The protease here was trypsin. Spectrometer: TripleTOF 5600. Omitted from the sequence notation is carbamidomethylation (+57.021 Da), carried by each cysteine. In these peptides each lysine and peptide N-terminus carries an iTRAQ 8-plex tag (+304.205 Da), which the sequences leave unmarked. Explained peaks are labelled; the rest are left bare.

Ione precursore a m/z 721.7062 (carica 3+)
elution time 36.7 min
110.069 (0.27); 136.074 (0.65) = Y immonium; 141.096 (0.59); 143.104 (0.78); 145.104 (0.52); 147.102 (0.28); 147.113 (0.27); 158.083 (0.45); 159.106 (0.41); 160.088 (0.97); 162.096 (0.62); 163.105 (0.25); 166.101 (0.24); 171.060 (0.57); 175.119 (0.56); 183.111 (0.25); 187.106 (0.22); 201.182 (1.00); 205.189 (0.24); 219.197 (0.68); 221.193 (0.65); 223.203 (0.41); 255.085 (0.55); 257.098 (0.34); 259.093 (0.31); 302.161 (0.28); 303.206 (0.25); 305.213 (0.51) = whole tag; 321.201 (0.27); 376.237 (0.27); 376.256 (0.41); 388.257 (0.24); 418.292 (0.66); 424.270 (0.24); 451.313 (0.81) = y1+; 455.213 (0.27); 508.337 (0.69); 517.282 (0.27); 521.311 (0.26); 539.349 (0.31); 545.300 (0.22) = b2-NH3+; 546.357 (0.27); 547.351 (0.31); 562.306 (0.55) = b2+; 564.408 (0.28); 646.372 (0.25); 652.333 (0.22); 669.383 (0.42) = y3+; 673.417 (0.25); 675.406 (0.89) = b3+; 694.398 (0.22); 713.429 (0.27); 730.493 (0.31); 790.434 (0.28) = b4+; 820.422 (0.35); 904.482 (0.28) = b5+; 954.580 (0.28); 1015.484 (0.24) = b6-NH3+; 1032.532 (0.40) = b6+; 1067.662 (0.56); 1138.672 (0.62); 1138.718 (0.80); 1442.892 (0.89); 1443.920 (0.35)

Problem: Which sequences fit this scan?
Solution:
* EQLDNQLDAYMSK, probability 99%

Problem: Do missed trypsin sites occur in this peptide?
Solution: No site was missed.